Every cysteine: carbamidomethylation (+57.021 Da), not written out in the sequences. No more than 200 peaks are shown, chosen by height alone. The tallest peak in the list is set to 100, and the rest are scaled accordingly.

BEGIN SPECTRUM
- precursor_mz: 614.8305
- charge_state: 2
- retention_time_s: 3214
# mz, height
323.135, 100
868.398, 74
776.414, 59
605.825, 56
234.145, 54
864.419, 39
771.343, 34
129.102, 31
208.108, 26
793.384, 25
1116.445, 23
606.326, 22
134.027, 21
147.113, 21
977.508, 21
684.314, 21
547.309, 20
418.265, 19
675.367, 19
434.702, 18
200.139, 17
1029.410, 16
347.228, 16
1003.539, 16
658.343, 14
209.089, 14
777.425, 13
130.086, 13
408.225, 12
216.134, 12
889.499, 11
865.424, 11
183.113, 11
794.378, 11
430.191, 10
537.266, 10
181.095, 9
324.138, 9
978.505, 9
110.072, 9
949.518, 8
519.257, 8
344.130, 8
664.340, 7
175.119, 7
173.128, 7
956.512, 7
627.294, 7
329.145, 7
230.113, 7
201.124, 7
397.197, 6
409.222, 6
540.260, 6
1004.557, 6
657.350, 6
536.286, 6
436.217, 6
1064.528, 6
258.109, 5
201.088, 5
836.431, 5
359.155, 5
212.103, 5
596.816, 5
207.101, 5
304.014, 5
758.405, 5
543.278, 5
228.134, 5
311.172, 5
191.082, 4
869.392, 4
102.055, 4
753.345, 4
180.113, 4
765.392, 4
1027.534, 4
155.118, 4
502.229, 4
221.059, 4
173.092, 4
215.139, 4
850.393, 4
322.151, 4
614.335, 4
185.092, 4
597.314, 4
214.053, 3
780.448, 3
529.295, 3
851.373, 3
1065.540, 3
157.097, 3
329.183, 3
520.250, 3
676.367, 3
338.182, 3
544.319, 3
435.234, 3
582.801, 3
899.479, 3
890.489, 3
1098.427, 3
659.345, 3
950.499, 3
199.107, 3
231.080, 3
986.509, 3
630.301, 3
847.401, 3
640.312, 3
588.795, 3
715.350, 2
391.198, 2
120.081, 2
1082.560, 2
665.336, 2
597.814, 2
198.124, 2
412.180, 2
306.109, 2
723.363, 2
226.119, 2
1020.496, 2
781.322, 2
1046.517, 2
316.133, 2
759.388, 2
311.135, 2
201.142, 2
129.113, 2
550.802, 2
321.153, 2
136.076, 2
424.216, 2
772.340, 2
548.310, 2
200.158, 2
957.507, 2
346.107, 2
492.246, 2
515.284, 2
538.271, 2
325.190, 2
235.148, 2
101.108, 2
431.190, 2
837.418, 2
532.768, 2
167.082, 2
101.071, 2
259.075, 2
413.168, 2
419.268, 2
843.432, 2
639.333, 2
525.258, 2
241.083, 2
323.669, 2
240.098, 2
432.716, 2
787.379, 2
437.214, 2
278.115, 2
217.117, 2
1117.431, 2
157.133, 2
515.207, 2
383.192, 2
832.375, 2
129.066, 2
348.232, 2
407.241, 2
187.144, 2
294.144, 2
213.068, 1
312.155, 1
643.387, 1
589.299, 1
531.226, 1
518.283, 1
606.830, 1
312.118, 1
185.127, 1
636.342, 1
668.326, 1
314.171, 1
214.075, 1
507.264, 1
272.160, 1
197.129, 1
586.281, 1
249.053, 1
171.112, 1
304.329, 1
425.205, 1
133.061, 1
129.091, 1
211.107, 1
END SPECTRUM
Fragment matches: {"147.113": "y1 +K", "234.145": "y2 +S", "347.228": "y3 +L", "418.265": "y4 +A", "547.309": "y5 +E", "675.367": "y6 +Q", "776.414": "y7 +T", "889.499": "y8 +L", "1003.539": "y9 +N", "550.802": "y10^2+ +P", "226.119": "b2 +QP", "129.102": "y1-18", "130.086": "y1-17", "216.134": "y2-18", "217.117": "y2-17", "529.295": "y5-18", "657.350": "y6-18", "658.343": "y6-17", "329.183": "y6-18^2+", "758.405": "y7-18", "759.388": "y7-17", "986.509": "y9-17", "208.108": "b2-18", "209.089": "b2-17", "322.151": "b3-18", "323.135": "b3-17", "435.234": "b4-18", "436.217": "b4-17", "536.286": "b5-18", "537.266": "b5-17", "664.340": "b6-18", "793.384": "b7-18", "864.419": "b8-18", "977.508": "b9-18", "1064.528": "b10-18", "101.071": "a1", "198.124": "a2", "605.825": "precursor-18^2+", "157.133": "internal AL-28", "173.092": "internal EA-28", "173.128": "internal LS-28", "183.113": "internal LS-18", "185.127": "internal AL", "187.144": "internal LT-28", "197.129": "internal LT-18", "200.139": "internal NL-28", "201.088": "internal EA", "201.124": "internal LS", "212.103": "internal PN", "215.139": "internal LT", "228.134": "internal NL", "230.113": "internal TQ", "240.098": "internal QE-18", "258.109": "internal QE", "272.160": "internal ALS", "311.135": "internal QEA-18", "314.171": "internal EAL", "325.190": "internal PNL", "329.145": "internal QEA", "359.155": "internal TQE", "430.191": "internal TQEA", "101.108": "imm(K)", "102.055": "imm(E)", "235.148": "y2 isotope", "324.138": "b3-17 isotope", "348.232": "y3 isotope", "419.268": "y4 isotope", "538.271": "b5-17 isotope", "548.310": "y5 isotope", "606.326": "precursor-18^2+ isotope", "606.830": "precursor-18^2+ 2nd isotope", "659.345": "y6-17 isotope", "676.367": "y6 isotope", "777.425": "y7 isotope", "865.424": "b8-18 isotope", "978.505": "b9-18 isotope", "1065.540": "b10-18 isotope"}
Proposed peptides: {"QPNLTQEALSK": "99%"}
Elemental formula: C52H89N15O19; Explained intensity: 60%; Backbone bonds with an ion: 10 of 10; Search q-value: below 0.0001

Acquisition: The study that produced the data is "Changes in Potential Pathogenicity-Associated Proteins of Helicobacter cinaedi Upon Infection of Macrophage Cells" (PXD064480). Organism: Helicobacter cinaedi CCUG 18818 = ATCC BAA-847. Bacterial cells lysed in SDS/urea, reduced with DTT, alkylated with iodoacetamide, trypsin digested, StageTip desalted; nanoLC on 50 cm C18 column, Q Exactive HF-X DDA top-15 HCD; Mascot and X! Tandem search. Sample details: strain: ATCC BAA-847. Digestion enzyme: trypsin.